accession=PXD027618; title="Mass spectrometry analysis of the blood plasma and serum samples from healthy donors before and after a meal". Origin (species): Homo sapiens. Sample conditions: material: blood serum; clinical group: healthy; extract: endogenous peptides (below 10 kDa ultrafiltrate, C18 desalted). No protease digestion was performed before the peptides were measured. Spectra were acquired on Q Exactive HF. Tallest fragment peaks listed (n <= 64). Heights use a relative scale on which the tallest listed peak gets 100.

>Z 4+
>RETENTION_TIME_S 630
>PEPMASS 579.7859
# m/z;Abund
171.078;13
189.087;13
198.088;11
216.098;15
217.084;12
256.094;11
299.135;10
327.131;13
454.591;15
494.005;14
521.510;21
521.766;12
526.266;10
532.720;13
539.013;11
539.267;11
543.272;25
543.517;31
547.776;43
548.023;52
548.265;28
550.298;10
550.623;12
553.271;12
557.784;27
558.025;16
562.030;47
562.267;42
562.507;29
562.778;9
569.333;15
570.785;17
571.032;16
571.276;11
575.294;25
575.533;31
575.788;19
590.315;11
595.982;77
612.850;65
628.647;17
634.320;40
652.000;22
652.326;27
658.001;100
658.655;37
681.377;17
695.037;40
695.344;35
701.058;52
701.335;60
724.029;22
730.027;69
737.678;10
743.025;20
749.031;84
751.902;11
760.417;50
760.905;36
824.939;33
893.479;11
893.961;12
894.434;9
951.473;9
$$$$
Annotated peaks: 198.09: b3-H2O, 216.10: b3, 327.13: b4-H2O, 454.59: y12(3+), 550.30: y15(3+), 562.03: y21(4+), 569.33: y10(2+), 575.53: p-NH3(4+), 575.79: p-NH3(4+) iso1, 595.98: y16(3+), 612.85: y11(2+), 634.32: y17(3+), 658.00: y18(3+), 681.38: y12(2+), 730.03: y20(3+), 749.03: y21(3+), 751.90: y14-NH3(2+), 760.42: y14(2+), 824.94: y15(2+), 893.48: y16(2+)
Rank 1: AGSEADHEGTHSTKRGHAKSRP (firm)
Elemental formula: C93H150N36O34; Monoisotopic mass: 2315.1115 Da; Precursor mass error: +1.3 ppm; Backbone bonds with an ion: 11 of 21; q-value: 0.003; Taxon: Homo sapiens; Neutral mass: 2315.114 Da; Order taken from the database: G9-T10, T13-P22